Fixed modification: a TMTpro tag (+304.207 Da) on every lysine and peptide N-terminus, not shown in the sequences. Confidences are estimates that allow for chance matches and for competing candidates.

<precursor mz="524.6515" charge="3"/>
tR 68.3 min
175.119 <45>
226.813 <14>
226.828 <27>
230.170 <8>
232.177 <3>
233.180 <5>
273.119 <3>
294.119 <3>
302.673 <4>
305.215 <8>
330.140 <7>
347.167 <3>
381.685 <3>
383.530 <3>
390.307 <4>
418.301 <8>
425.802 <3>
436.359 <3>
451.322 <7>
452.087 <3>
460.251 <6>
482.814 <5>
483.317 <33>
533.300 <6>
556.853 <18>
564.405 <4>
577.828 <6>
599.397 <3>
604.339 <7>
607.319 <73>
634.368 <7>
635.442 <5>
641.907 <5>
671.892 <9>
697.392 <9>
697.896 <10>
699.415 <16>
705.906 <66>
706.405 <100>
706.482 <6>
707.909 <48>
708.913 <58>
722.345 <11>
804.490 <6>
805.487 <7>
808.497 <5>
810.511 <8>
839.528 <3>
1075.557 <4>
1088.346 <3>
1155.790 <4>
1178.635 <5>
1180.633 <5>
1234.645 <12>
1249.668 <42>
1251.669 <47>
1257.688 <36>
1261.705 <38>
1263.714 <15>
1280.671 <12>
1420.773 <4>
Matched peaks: 175.12 is y1, 347.17 is y3, 460.25 is y4, 607.32 is y5, 722.35 is y6, 577.83 is y7++, 418.30 is b1, 425.80 is b2++, 483.32 is b3++, 556.85 is b4++, 641.91 is b6++, 699.42 is b7++, 273.12 is y2-NH3, 330.14 is y3-NH3, 390.31 is a1, 305.22 is intact tag
Possible sequences:
1) IKDFLGDR - confident, 99%
Formula: C59[13C]14H120N14[15N]4O19
Theoretical neutral mass: 1570.9328 Da
Precursor error: -0.1 ppm
Explained intensity: 27%
Cleavages seen: 7 of 7
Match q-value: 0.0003
From protein: Fimbrial assembly protein (pilQ, Q6MPI6)
Measured neutral mass: 1570.933 Da
Residues whose order the peaks leave open: none

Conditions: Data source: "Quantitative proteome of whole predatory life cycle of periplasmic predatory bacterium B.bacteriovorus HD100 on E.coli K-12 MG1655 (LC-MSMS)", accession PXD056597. In terms of species, the sample is from Bdellovibrio bacteriovorus HD100. Conditions of this sample: strain: HD100 and K-12 MG1655; material: cell pellet; genotype: wild type; medium: Ca/HEPES buffer. Enzyme: trypsin. The experiment used Orbitrap Fusion Lumos as its mass spectrometer.